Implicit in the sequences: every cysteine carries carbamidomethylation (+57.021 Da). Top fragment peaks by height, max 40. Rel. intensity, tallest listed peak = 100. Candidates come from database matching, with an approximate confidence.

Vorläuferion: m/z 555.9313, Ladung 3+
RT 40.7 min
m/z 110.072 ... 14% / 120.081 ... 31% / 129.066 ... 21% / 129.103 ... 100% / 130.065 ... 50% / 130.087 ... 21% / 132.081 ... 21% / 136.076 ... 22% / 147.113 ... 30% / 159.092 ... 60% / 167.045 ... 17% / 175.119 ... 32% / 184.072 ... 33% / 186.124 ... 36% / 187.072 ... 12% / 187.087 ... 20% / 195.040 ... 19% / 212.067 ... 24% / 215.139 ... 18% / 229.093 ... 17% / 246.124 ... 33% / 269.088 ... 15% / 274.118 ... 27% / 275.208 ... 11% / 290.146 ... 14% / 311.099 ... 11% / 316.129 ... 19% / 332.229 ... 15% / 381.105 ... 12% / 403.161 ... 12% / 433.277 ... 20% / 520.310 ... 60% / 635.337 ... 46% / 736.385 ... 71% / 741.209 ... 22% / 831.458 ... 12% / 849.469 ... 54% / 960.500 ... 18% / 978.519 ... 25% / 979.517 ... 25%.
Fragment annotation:
| m/z | ion |
|---|---|
| 147.113 | y1 |
| 275.208 | y2 |
| 332.229 | y3 |
| 433.277 | y4 |
| 520.310 | y5 |
| 635.337 | y6 |
| 736.385 | y7 |
| 849.469 | y8 |
| 978.519 | y9 |
| 229.093 | b2 |
| 129.103 | y1-H2O |
| 130.087 | y1-NH3 |
| 831.458 | y8-H2O |
| 960.500 | y9-H2O |
| 212.067 | b2-NH3 |
| 269.088 | b3-NH3 |
| 186.124 | internal GK |
| 187.072 | internal GE |
| 215.139 | internal LT |
| 246.124 | internal SW-CO |
| 274.118 | internal SW |
| 316.129 | internal WE |
| 403.161 | internal ESW |
| 159.092 | immonium W |
| 979.517 | y9 13C |
Hits:
1) NNGESWELTDSTGKK (very high, 99%)
PTMs: none | Molecular formula: C69H108N20O28 | Calculated mass: 1664.7642 Da | Mass error: +4.7 ppm | Explained intensity: 70% | Bond coverage: 10 of 14 | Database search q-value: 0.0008 | Precursor neutral mass: 1664.772 Da

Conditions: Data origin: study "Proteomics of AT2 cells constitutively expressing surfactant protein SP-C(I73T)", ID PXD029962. The sample originates from Mus musculus. Sample conditions: strain: C57BL/6J; material: isolated lung alveolar type 2 cells; genotype: Sftpc I73T knock-in with Emc3 deletion in AT2 cells (I73T/CreERT;Emc3 flox/flox). Proteolysis was carried out with trypsin. Data were collected with HCD fragmentation on Q Exactive HF.